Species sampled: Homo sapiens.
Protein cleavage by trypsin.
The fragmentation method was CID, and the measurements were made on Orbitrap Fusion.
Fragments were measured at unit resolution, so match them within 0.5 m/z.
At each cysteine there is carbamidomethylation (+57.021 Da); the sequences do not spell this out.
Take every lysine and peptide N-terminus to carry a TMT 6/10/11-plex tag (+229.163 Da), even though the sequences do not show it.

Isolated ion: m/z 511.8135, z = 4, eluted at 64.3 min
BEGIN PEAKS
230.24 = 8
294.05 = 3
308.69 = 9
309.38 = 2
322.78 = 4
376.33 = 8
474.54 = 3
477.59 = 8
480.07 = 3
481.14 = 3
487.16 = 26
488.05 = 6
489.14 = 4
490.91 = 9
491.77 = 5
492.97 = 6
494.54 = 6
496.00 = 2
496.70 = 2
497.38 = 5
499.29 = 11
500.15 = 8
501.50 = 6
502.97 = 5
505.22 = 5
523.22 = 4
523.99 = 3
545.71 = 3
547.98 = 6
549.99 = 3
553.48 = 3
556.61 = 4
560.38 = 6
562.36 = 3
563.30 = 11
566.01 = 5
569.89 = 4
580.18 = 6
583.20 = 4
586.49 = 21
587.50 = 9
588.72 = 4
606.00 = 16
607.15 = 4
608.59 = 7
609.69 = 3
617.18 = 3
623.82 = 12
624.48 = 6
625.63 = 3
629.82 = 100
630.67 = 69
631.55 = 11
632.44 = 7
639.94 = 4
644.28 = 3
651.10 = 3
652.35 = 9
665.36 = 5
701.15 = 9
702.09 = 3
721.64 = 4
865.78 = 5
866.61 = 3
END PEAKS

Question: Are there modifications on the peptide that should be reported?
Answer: No reportable modification.

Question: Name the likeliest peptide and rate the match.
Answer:
* GKPSCGLGSRPIK, 98%

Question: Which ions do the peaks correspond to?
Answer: 376.33 [y1]; 487.16 [b10 3+]; 586.49 [y3]; 587.50 [y3 isotope]; 652.35 [y10 2+ or b9 2+]; 701.15 [y11 2+]